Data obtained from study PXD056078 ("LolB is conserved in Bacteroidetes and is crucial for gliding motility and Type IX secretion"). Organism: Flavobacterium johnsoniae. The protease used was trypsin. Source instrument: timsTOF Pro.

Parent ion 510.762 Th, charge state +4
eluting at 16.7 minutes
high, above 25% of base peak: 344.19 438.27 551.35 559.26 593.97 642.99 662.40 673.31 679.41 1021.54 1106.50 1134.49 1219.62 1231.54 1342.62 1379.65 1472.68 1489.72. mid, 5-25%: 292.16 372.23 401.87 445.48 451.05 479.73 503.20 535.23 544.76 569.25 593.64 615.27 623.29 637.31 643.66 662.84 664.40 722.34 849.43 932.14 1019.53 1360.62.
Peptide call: LMHENKHDELNQLYKK [90%]
Molecular formula: C89H142N26O27S; Calculated mass: 2039.0258 Da; Bond coverage: 5 of 15; Precursor neutral mass: 2039.019 Da
Ion assignments: 438.27 (y3), 551.35 (y4), 679.41 (y5), 642.99 (y15^3), 1134.49 (b9), 662.40 (y5-NH3), 1472.68 (b12-NH3)